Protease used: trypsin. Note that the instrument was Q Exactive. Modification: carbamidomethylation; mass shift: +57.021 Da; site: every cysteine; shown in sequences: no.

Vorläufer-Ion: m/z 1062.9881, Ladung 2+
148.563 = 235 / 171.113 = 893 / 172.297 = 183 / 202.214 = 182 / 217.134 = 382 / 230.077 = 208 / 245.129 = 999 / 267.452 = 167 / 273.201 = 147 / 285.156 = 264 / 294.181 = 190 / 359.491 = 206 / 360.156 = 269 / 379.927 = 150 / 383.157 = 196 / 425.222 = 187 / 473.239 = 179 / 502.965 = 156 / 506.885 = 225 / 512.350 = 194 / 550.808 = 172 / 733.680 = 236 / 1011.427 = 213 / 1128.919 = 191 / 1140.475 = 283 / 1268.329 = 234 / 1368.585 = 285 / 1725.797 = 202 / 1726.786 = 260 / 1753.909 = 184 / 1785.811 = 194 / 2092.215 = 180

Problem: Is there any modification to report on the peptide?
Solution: No, none.

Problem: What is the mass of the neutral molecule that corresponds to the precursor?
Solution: 2123.962 Da, from (m/z − 1.00728) × 2.

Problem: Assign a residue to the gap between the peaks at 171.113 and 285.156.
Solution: Spacing 114.043 -> asparagine (N), residue mass 114.043.

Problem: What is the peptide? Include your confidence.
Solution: AVNDPFIDLEYMEYMFK, very strong, 99%

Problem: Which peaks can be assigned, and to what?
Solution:
171.113	b2
1368.585	y10
1140.475	y8
360.156	DPF internal
285.156	b3
1726.786	y13 13C
1011.427	y7
1725.797	y13
383.157	b4-NH3
294.181	y2
425.222	y3
473.239	DPFI internal

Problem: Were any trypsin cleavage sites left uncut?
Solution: Zero.